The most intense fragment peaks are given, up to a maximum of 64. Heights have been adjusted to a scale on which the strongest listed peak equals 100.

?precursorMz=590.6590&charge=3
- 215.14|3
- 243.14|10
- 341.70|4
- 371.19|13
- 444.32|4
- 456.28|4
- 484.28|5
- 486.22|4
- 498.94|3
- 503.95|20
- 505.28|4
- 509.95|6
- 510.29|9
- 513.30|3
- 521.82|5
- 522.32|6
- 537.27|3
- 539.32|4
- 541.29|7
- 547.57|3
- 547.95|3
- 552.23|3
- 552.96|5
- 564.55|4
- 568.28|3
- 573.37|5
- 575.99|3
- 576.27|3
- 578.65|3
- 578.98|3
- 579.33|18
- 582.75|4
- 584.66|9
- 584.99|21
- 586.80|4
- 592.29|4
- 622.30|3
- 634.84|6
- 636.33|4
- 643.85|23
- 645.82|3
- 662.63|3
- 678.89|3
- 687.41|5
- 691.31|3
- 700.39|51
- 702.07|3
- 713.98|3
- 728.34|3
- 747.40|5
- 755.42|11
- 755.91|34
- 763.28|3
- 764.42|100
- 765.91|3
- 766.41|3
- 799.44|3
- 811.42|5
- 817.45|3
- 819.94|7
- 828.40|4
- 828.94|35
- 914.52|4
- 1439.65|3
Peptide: LQ(deam)QLEDKLNNELLAK
Match confidence: 99%
Competing matches: -
Formula: C77H132N20O27; Precursor mass error: -1.1 ppm; Share of listed intensity explained: 73%; Observed mass: 1768.955 Da; Order not fixed by the main ion series: L8-N9, N10-E11, L12-K15
Marked peaks: {"243.14": "b(2)", "371.19": "b(3)", "444.32": "y(4)", "456.28": "a(4)", "484.28": "b(4)", "486.22": "int QLED", "509.95": "y(13) 3+", "510.29": "y(13) 3+ iso1", "513.30": "y(9)-NH3 2+", "521.82": "y(9) 2+", "522.32": "y(9) 2+ iso1", "552.96": "y(14) 3+", "579.33": "y(10) 2+", "584.66": "precursor-H2O 3+", "584.99": "precursor-NH3 3+", "634.84": "y(11)-H2O 2+", "643.85": "y(11) 2+", "687.41": "y(6)", "700.39": "y(12) 2+", "728.34": "b(6)", "755.42": "y(13)-H2O 2+", "755.91": "y(13)-NH3 2+", "764.42": "y(13) 2+", "819.94": "y(14)-H2O 2+", "828.94": "y(14) 2+", "914.52": "y(8)"}

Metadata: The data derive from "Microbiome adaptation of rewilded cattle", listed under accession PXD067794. Organism of origin: Bos taurus. Recorded for this sample: material: feces; setting: rewilded free-ranging herd, forest and coastal foraging; extract: microbial cell protein, in-gel tryptic digest. The enzyme used for digestion was trypsin. Spectra were acquired on timsTOF Pro.